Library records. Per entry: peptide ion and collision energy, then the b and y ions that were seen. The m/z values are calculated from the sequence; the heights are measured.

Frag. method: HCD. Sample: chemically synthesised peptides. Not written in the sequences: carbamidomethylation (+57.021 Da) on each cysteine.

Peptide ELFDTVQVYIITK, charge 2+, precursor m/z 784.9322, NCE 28
147.1128	8	y1
243.1339	59	b2
248.1605	33	y2
361.2445	36	y3
390.2024	7	b3
432.7631	2	y7++
474.3286	24	y4
482.2973	1	y8++
505.2293	8	b4
532.8212	2	y9++
590.3346	1	y10++
606.2770	9	b5
637.3920	45	y5
663.8688	9	y11++
705.3454	6	b6
720.4109	1	y12++
736.4603	39	y6
833.4039	3	b7
864.5189	100	y7
932.4724	6	b8
963.5873	52	y8
1064.6350	40	y9
1095.5356	3	b9
1179.6620	58	y10
1208.6198	2	b10
1326.7303	41	y11

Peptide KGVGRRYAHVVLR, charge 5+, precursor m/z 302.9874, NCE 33
175.1190	100	y1
186.1237	1	b2
194.1394	1	y3++
288.2030	89	y2
312.2030	3	y5++
342.5299	1	b9+++
387.2714	69	y3
409.5791	2	y10+++
444.7617	2	b8++
486.3398	16	y4
513.2912	4	b9++

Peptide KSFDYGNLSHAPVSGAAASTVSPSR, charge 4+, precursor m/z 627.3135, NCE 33
175.1190	11	y1
180.1055	6	y3++
216.1343	6	b2
223.6215	2	y4++
262.1510	3	y2
273.1557	2	y5++
323.6796	1	y6++
359.2037	52	y3
363.2027	1	b3
367.1956	1	y7++
439.8789	1	b12+++
446.2358	100	y4
472.9017	1	b13+++
478.2296	7	b4
501.9124	1	b14+++
520.9196	1	b15+++
544.5986	2	b16+++
545.3042	62	y5
568.2776	2	b17+++
575.2698	9	b10++
610.7884	24	b11++
620.9673	1	b19+++
646.3519	53	y6
659.3148	6	b12++
708.8489	13	b13++
733.3839	46	y7
752.3650	7	b14++
780.8757	40	b15++
804.4210	13	y8
812.3574	3	b7
816.3943	62	b16++
851.9128	38	b17++
875.4581	2	y9
887.4314	10	b18++
925.4414	2	b8
930.9474	2	b19++
981.4713	1	b20++
1012.4734	4	b9
1149.5323	3	b10
1220.5695	9	b11
1416.6907	1	b13

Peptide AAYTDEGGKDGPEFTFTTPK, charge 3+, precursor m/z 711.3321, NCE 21
143.0815	18	b2
147.1128	2	y1
244.1656	6	y2
306.1448	24	b3
345.2133	3	y3
407.1925	19	b4
421.2263	3	y7++
446.2609	2	y4
522.2195	10	b5
533.2278	1	b11++
534.2740	10	y9++
562.7848	3	y10++
593.3293	7	y5
620.2982	1	y11++
646.2755	7	b13++
651.2620	8	b6
684.3457	4	y12++
694.3770	11	y6
708.2835	2	b7
712.8564	11	y13++
719.8097	3	b14++
741.3672	59	y14++
770.3336	3	b15++
805.8885	40	y15++
841.4454	8	y7
843.8677	1	b16++
863.4020	82	y16++
894.3916	2	b17++
913.9258	100	y17++
970.4880	2	y8
995.4575	45	y18++
1008.4269	1	b10
1030.9760	4	y19++
1065.4484	2	b11
1067.5408	2	y9
1124.5623	2	y10
1239.5892	1	y11

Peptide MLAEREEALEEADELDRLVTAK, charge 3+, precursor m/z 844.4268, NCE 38
147.1128	84	y1
218.1499	54	y2
245.1318	36	b2
316.1689	10	b3
319.1976	50	y3
344.2292	12	y6++
418.2660	10	y4
430.2025	6	b7++
445.2115	5	b4
465.7211	16	b8++
522.2631	5	b9++
522.8060	13	y9++
531.3501	6	y5
580.3195	3	y10++
586.7844	8	b10++
601.3126	15	b5
615.8381	9	y11++
651.3057	8	b11++
687.4512	26	y6
730.3552	11	b6
802.4781	20	y7
859.3978	50	b7
915.5622	28	y8
930.4349	100	b8
1000.9651	52	b17++
1043.5190	81	b9
1057.5072	29	b18++
1107.0414	17	b19++
1144.0742	34	y20++
1157.5652	20	b20++
1159.6317	35	y10
1172.5616	51	b10
1193.0837	6	b21++
1200.6163	6	y21++
1230.6688	34	y11
1301.6042	22	b11
1359.7114	15	y12
1372.6414	6	b12
1487.6682	32	b13
1616.7108	8	b14

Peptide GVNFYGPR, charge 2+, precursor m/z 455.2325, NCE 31
136.0737	10	imm. Y
157.0972	27	b2
175.1190	11	y1
246.6319	1	y4++
271.1401	21	b3
272.1717	8	y2
320.1661	2	y5++
329.1932	49	y3
418.2085	2	b4
492.2565	74	y4
639.3250	42	y5
753.3679	100	y6